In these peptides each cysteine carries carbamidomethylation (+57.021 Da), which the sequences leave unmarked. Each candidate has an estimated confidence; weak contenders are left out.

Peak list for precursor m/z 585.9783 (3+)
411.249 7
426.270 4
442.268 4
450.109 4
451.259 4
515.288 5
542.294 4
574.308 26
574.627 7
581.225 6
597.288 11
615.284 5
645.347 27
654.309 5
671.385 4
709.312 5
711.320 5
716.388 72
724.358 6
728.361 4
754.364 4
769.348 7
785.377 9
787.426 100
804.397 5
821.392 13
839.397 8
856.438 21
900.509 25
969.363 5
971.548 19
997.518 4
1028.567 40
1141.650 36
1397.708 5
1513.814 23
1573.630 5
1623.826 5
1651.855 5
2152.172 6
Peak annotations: 411.249 is y3+ | 574.308 is y4+ | 645.347 is y5+ | 716.388 is y6+ | 787.426 is y7+ | 900.509 is y8+ | 971.548 is y9+ | 1028.567 is y10+ | 1141.650 is y11+ | 671.385 is y13++ | 1513.814 is y15+ | 615.284 is b6+ | 728.361 is b7+ | 785.377 is b8+ | 839.397 is b9-NH3+
Candidate: NQN(+0.98)GSILGAIAAAYHVR
Match confidence: 85%
Next best: NQ(+0.98)NGSILGAIAAAYHVR [5%]
The doubt is over which residue is modified.
Chemical formula: C76H122N24O24
Backbone bonds with an ion: 11 of 16
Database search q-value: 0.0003
Precursor neutral mass: 1754.913 Da
Stretches of unproven order: N1-Q2, N3-G4, S5-I6, H15-R17

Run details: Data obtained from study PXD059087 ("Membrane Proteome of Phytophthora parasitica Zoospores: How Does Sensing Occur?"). Organism of origin: Phytophthora nicotianae. Sample details: material: zoospore flagella membrane fraction; time: zoospore stage; medium: V8 liquid medium, then 2% water agar for 7 days, zoospores released in water; extract: membrane-enriched (Mem-PER), SDS-PAGE gel band in-gel tryptic digest. The protease used was trypsin. Mass spectrometer: timsTOF Pro.